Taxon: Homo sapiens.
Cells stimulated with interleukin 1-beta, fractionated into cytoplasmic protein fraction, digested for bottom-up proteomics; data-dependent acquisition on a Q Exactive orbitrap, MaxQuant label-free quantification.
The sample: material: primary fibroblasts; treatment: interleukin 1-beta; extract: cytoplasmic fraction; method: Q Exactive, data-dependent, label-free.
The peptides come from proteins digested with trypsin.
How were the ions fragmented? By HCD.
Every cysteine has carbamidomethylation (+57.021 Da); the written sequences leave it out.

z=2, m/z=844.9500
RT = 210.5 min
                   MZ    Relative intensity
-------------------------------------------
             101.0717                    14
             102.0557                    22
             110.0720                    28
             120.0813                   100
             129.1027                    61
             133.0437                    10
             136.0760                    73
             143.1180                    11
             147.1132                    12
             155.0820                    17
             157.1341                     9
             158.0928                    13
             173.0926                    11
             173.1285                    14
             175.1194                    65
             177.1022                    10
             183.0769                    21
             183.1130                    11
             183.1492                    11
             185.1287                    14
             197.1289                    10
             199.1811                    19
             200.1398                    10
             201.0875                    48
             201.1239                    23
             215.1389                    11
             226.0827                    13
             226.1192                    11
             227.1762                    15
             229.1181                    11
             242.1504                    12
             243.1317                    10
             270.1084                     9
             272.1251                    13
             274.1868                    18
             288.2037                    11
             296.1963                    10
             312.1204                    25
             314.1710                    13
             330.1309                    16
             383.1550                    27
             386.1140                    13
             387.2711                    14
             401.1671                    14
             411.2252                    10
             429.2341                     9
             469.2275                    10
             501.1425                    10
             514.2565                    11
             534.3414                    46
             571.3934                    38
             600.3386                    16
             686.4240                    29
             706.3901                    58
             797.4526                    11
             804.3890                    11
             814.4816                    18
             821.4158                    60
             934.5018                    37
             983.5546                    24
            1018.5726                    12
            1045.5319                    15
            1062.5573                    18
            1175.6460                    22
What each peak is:
y(1) +R: 175.1194
y(2) +V: 274.1868
y(3) +L: 387.2711
y(4) +F: 534.3414
y(6) +GD: 706.3901
y(7) +N(deam): 821.4158
y(8) +L: 934.5018
y(9) +Q: 1062.5573
y(10) +L: 1175.6460
b(2) +EA: 201.0875
b(3) +E: 330.1309
b(4) +A: 401.1671
b(5) +L: 514.2565
y(1)-NH3: 158.0928
y(7)-NH3: 804.3890
y(9)-NH3: 1045.5319
b(2)-H2O: 183.0769
b(3)-H2O: 312.1204
b(4)-H2O: 383.1550
a(1): 102.0557
a(2): 173.0926
internal AL-CO: 157.1341
internal AL: 185.1287
internal LL-CO: 199.1811
internal LN(deam)-CO: 201.1239
internal LL: 227.1762
internal LN(deam): 229.1181
internal LQ: 242.1504
internal AEA: 272.1251
internal EAL: 314.1710
immonium Q: 101.0717
immonium F: 120.0813
Peptide candidates: {"EAEALLQLN(deam)GDFLVR": "99%"}
Molecular formula: C75H121N19O25; Theoretical neutral mass: 1687.8781 Da; Precursor error: +4.3 ppm; Matched intensity: 60%; Backbone bonds with an ion: 12 of 14; From protein: SHC-transforming protein 1 (SHC1, P29353); Location: 497-511; Protein's organism: Homo sapiens; Residues whose order the peaks leave open: E1-A2, G10-D11